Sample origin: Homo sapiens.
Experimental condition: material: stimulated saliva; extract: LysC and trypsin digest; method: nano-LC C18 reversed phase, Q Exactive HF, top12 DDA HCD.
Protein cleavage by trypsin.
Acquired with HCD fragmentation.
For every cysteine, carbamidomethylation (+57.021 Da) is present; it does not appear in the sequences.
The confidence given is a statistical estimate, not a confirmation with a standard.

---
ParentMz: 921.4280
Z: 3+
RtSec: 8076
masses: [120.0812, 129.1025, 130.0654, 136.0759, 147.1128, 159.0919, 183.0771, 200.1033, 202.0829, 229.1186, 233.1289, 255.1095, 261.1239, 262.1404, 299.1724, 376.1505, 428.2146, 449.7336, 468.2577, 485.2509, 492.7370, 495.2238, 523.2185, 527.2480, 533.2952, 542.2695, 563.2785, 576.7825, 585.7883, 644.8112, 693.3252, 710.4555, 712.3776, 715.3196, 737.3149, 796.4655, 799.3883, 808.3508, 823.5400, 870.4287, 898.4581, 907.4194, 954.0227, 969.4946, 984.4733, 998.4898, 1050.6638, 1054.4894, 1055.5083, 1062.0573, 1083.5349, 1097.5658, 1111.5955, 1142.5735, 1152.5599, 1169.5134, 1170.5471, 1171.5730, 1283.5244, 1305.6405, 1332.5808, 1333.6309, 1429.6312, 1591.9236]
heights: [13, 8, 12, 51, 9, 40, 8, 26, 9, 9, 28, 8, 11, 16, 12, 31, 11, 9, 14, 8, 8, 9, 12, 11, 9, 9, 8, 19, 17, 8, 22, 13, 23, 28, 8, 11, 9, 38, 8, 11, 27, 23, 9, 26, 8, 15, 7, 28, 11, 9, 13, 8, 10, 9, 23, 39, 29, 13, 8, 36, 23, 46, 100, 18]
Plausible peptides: {"VPRDPFWANSYPYDFVDCSAIDK": 0.99}
Molecular formula: C127H176N30O38S
Theoretical neutral mass: 2761.2483 Da
Mass error: +5.0 ppm
Share of listed intensity explained: 72%
Cleavages seen: 16 of 22
Species: Homo sapiens
Precursor neutral mass: 2761.262 Da
What each peak is:
  120.0812 immonium F
  129.1025 y1-H2O
  136.0759 immonium Y
  147.1128 y1
  159.0919 immonium W
  202.0829 int. NS
  229.1186 int. ID
  233.1289 int. YP-CO
  261.1239 int. YP
  262.1404 y2
  376.1505 int. PYD
  449.7336 b7²⁺
  468.2577 b4
  485.2509 b8²⁺
  523.2185 int. PYDF
  533.2952 y5
  542.2695 b9²⁺
  576.7825 b10-H2O²⁺
  585.7883 b10²⁺
  693.3252 y6
  712.3776 b6
  715.3196 y12²⁺
  737.3149 int. PYDFVD
  799.3883 int. PRDPFW
  808.3508 y7
  898.4581 b7
  907.4194 y8
  969.4946 b8
  1054.4894 y9
  1083.5349 b9
  1152.5599 b10-H2O
  1169.5134 y10
  1305.6405 a11
  1332.5808 y11
  1333.6309 b11
  1429.6312 y12